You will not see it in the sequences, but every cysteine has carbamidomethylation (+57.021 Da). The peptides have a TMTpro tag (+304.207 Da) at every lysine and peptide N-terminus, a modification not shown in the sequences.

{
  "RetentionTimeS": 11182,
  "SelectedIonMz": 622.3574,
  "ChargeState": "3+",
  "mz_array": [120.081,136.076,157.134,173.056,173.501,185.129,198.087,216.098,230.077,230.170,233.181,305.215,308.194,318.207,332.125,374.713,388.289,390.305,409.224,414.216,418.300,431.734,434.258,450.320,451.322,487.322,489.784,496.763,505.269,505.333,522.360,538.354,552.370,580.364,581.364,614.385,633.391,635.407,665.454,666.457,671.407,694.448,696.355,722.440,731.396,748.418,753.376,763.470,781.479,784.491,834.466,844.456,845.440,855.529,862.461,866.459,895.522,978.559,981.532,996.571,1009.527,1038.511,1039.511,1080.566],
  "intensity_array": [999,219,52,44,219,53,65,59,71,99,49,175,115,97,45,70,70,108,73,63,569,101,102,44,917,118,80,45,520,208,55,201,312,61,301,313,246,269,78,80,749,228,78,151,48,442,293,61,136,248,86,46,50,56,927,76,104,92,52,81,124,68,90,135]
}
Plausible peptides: {"IYISNTFSPSK": "high"}
PTMs: only the fixed ones; Formula: C74[13C]14H139N15[15N]4O24; Theoretical neutral mass: 1864.0591 Da; Matched intensity: 41%; Backbone bonds with an ion: 10 of 10; Measured neutral mass: 1864.050 Da
Peak labels:
- 120.08: imm(F)
- 451.32: y1
- 418.30: b1
- 581.36: b2
- 635.41: y3
- 694.45: b3
- 136.08: imm(Y)
- 538.35: y2
- 305.22: intact tag
- 722.44: y4
- 781.48: b4
- 390.31: a1
- 895.52: b5
- 318.21: y3²⁺
- 978.56: b6-H2O
- 996.57: b6
- 666.46: a3
- 763.47: b4-H2O

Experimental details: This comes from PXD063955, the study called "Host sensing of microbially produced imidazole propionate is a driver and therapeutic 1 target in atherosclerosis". The biological material was derived from Mus musculus. The peptides result from digestion with trypsin. Instrument = Orbitrap Fusion; fragmentation = HCD.